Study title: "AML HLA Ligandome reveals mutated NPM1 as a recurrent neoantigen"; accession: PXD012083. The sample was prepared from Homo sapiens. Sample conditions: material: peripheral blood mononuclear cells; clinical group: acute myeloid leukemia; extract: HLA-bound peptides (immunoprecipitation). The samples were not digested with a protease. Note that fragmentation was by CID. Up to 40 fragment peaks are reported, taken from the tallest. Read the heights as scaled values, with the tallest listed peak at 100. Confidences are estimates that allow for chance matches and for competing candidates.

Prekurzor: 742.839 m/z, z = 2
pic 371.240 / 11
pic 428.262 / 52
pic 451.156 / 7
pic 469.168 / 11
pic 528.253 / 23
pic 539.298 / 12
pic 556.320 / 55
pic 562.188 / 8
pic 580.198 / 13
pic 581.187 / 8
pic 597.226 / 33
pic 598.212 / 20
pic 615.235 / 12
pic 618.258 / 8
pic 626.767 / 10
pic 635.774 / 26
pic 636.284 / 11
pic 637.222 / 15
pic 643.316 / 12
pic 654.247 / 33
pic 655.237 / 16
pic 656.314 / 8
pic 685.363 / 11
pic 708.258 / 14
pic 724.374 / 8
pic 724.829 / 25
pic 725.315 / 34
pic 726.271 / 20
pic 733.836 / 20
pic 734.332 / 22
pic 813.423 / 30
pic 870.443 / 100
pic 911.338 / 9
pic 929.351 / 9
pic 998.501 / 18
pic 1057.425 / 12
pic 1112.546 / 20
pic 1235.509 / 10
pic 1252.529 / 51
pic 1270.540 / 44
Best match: EGADNQGAGEQGRPV (very strong, 99%)
Formula: C58H93N21O25
Calculated monoisotopic mass: 1483.6651 Da
Backbone bonds with an ion: 9 of 14
Protein's organism: Homo sapiens
Measured neutral mass: 1483.663 Da
What each peak is:
  371.240 y3+ +RPV
  428.262 y4+ +G
  556.320 y5+ +Q
  685.363 y6+ +E
  813.423 y8+ +AG
  870.443 y9+ +G
  998.501 y10+ +Q
  1112.546 y11+ +N
  615.235 b6+
  929.351 b10+
  1057.425 b11+ +Q
  1270.540 b13+ +GR
  635.774 b13++
  539.298 y5-NH3+
  724.374 y7-H2O+
  469.168 b5-H2O+
  597.226 b6-H2O+
  598.212 b6-NH3+
  654.247 b7-H2O+
  655.237 b7-NH3+
  726.271 b8-NH3+
  1252.529 b13-H2O+
  626.767 b13-H2O++
  733.836 precursor-H2O++
  734.332 precursor-NH3++